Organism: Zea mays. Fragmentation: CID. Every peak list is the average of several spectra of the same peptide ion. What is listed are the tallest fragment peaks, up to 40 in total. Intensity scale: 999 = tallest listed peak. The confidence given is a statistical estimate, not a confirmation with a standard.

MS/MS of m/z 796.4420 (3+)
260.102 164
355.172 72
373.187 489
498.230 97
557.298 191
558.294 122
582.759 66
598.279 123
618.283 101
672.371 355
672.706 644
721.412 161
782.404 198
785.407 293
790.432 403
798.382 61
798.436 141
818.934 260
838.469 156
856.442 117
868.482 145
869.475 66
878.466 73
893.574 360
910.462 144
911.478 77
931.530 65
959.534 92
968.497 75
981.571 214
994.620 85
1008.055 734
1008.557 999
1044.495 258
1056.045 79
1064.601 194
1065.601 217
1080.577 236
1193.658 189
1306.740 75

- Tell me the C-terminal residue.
  Lysine, i.e. K.

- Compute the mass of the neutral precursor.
  With 1.00728 as the proton mass, (m/z − 1.00728) × 3 = 2386.304 Da.

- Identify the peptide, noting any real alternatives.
  - QMLPLEQQLLLGLQHEQQLK (confident)

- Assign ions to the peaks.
  1008.56: y17(2+) M+1, 1008.06: y17(2+), 672.71: y17(3+) M+1, 373.19: b3, 790.43: precursor-18(3+), 672.37: y17(3+), 1080.58: y9, 782.40: y6, 1064.60: y18(2+), 1193.66: y10, 260.10: b2, 838.47: y14(2+), 910.46: y7, 959.53: y16(2+), 1056.05: b18-17(2+), 911.48: y7 M+1, 968.50: b8, 1306.74: y11, 355.17: b3-18